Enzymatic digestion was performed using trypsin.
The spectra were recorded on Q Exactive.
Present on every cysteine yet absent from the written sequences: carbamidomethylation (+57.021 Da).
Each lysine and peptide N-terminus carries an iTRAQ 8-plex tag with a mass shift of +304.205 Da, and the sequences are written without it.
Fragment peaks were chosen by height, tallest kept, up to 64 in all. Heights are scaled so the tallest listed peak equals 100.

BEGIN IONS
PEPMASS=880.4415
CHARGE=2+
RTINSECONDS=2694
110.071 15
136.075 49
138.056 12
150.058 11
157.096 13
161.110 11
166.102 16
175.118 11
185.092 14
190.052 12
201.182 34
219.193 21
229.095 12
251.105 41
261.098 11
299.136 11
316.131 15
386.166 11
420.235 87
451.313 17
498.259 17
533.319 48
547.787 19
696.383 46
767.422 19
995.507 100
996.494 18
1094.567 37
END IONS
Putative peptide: DLYANNVLSGGTTM
Est. probability: 0.99
Theoretical neutral mass: 1758.8765 Da | Peptide ends: one end was not made by the enzyme
Fragment annotation: [(995.51, "b6"), (420.24, "b1"), (136.08, "imm Y"), (533.32, "b2"), (696.38, "b3"), (251.11, "y2"), (1094.57, "b7"), (767.42, "b4"), (150.06, "y1")]